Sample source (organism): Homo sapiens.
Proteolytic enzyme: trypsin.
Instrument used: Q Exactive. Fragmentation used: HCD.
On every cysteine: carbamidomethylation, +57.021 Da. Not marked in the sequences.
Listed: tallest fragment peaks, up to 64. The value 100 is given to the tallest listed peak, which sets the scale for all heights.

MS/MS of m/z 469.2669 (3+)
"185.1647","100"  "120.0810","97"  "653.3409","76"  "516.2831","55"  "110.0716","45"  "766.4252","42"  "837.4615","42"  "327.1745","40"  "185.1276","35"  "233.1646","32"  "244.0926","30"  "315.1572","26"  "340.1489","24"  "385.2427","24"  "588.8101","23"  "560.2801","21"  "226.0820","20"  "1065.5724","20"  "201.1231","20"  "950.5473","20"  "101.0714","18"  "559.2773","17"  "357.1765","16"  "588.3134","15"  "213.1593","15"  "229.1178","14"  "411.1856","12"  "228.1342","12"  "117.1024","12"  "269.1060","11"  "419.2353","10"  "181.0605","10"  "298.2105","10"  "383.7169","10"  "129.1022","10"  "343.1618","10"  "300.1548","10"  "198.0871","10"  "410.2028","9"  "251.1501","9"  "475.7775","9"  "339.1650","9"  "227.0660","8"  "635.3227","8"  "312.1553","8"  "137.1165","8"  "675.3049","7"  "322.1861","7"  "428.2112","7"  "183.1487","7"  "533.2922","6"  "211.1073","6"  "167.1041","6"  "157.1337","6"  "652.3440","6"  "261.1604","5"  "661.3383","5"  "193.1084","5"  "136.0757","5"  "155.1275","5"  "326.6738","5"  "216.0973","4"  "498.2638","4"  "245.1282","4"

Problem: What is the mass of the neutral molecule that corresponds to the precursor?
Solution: 1404.779 Da, from (m/z − 1.00728) × 3.

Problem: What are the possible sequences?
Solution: IVQDLALHMSLR(+10) 99%

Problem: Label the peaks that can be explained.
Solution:
- immonium Q, 101.0714
- immonium H, 110.0716
- y1+, 185.1276
- a2+, 185.1647
- internal SL, 201.1231
- b2+, 213.1593
- internal QD-CO, 216.0973
- internal VQ, 228.1342
- internal DL, 229.1178
- internal QD, 244.0926
- internal LH, 251.1501
- internal HM, 269.1060
- y2+, 298.2105
- internal DLA, 300.1548
- internal ALH, 322.1861
- y5++, 327.1745
- internal VQD, 343.1618
- internal QDL, 357.1765
- y6++, 383.7169
- y3+, 385.2427
- y7++, 419.2353
- internal QDLA, 428.2112
- y8++, 475.7775
- y4+, 516.2831
- y9++, 533.2922
- y10-H2O++, 588.3134
- y10-NH3++, 588.8101
- y5+, 653.3409
- y6+, 766.4252
- y7+, 837.4615
- y8+, 950.5473
- y9+, 1065.5724